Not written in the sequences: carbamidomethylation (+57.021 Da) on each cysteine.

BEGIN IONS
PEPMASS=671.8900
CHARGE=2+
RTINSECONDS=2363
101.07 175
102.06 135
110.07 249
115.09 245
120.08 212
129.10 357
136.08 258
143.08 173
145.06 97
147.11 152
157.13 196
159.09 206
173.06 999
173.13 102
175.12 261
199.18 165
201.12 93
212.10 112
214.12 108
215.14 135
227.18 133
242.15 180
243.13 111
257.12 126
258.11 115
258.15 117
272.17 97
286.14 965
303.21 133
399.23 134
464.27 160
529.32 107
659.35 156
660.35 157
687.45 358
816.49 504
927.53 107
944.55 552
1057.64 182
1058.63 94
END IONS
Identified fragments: 147.11 = y1 +K, 303.21 = y2 +R, 687.45 = y6, 816.49 = y7 +E, 944.55 = y8 +Q, 1057.64 = y9 +L, 529.32 = y9++, 173.06 = b1 +(+43.01)-E, 286.14 = b2 +L, 399.23 = b3 +L, 129.10 = y1-H2O, 927.53 = y8-NH3, 464.27 = y8-NH3++, 145.06 = a1, 258.15 = a2, 199.18 = int. LL-CO, 227.18 = int. LL, 242.15 = int. LQ, 101.07 = imm Q, 102.06 = imm E
Matches:
1. (+43.01)-ELLQESALIRK - 0.99
Chemical formula: C58H103N17O19
Cleavages seen: 7 of 10
Neutral mass: 1341.765 Da
Residues whose order the peaks leave open: S6-I9

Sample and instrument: Species of origin: Homo sapiens. Recorded for this sample: material: lung tissue; clinical group: lung squamous cell carcinoma tumor; method: label-free LC-MS/MS, Q Exactive, basic reversed-phase fractionation; fraction: bRPLC fraction 03. The proteins underwent trypsin digestion. Fragmentation: HCD.